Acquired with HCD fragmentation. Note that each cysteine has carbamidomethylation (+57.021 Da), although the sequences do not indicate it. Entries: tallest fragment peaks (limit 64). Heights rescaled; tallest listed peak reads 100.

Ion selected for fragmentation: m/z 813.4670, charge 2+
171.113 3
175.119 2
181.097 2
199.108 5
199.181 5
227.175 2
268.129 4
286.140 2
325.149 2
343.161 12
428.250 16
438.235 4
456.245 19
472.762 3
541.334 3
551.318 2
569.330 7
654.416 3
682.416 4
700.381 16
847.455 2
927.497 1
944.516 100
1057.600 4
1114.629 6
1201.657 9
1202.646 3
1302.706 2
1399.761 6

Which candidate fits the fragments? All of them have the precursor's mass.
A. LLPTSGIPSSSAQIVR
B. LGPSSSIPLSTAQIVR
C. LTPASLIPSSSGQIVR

Answer: A, LLPTSGIPSSSAQIVR. The b and y ions that match come to 12 for A, 2 for B and 1 for C.

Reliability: very high, 99%
Fragment annotation: 944.516 y9, 456.245 int. PTSGI, 700.381 y14 2+, 343.161 int. PTSG, 1201.657 y12, 569.330 b6, 1114.629 y11, 1399.761 y14, 199.108 int. PT, 199.181 a2, 268.129 int. PTS-H2O, 682.416 b7, 1057.600 y10, 472.762 y9 2+, 654.416 a7, 171.113 int. GI, 541.334 a6, 181.097 int. PT-H2O, 1302.706 y13, 286.140 int. PTS, 227.175 b2, 175.119 y1, 551.318 b6-H2O, 927.497 y9-NH3